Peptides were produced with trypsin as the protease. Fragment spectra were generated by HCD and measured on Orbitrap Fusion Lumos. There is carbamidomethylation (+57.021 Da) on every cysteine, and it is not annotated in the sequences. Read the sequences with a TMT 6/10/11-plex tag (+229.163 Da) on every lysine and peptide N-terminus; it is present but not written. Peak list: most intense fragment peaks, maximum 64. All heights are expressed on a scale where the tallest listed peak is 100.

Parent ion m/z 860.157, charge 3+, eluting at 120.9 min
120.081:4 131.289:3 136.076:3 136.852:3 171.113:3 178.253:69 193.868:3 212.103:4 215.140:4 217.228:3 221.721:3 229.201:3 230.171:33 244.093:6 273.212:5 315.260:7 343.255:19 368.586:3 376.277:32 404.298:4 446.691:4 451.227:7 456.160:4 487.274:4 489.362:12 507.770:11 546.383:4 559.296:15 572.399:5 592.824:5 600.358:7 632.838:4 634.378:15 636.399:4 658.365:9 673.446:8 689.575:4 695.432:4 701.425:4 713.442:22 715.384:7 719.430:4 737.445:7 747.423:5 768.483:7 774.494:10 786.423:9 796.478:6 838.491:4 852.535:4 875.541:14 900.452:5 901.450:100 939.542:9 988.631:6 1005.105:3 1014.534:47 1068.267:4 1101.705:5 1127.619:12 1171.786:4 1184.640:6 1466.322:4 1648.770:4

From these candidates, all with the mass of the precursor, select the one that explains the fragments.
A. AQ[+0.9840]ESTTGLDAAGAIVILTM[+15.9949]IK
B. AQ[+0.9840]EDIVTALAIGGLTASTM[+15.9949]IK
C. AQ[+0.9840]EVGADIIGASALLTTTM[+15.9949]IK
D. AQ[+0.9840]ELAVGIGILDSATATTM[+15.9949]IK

Select C (AQ[+0.9840]EVGADIIGASALLTTTM[+15.9949]IK).

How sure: 95%
Peaks accounted for: {"y_1": 376.277, "y_2": 489.362, "y_3": 636.399, "y_4": 737.445, "y_5": 838.491, "y_6": 939.542, "b_3": 559.296, "b_4": 658.365, "b_5": 715.384, "b_6": 786.423, "b_7": 901.450, "b_8": 1014.534, "b_9": 1127.619, "b_10": 1184.640, "y_3-CH4SO": 572.399, "y_4-CH4SO": 673.446, "y_4-H2O": 719.430, "y_5-CH4SO": 774.494, "y_6-CH4SO": 875.541, "y_7-CH4SO": 988.631, "y_8-CH4SO": 1101.705, "a_1": 273.212, "int. IG": 171.113, "int. LT": 215.140, "int. GAD": 244.093, "tag ion": 230.171}